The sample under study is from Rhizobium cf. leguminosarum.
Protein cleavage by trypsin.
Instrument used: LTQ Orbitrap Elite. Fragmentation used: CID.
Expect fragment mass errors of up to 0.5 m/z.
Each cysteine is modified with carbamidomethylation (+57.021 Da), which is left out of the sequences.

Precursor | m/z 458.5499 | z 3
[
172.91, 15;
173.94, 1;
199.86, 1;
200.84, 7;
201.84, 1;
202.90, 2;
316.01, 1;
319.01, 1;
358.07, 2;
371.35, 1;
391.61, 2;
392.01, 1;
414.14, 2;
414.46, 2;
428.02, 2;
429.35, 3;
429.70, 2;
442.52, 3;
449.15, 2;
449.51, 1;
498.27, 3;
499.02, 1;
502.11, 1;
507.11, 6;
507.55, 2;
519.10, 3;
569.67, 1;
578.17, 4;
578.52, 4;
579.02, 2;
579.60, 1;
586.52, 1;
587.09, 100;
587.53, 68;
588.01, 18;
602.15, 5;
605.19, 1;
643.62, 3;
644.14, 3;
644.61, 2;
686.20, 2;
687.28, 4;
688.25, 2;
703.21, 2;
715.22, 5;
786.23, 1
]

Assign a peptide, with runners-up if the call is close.
SLCEHDLAETAK
Reliability: almost certain

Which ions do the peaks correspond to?
y10 2+ 587.09 | a2 172.91 | y11 2+ 644.14 | y9 2+ 507.55

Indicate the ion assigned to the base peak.
Ion y10 2+ is the peak at m/z 587.09: the last 10 residues (CEHDLAETAK), charge 2+.

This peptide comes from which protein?
Phosphoglycerate kinase (pgk, A0A179BTC3, Rhizobium leguminosarum), residues 256 to 267; it is shared, with other genes numbering 2.

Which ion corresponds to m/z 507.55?
Ion y9 2+ is the peak at m/z 507.55: the last 9 residues (EHDLAETAK), charge 2+.

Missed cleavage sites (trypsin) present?
Zero.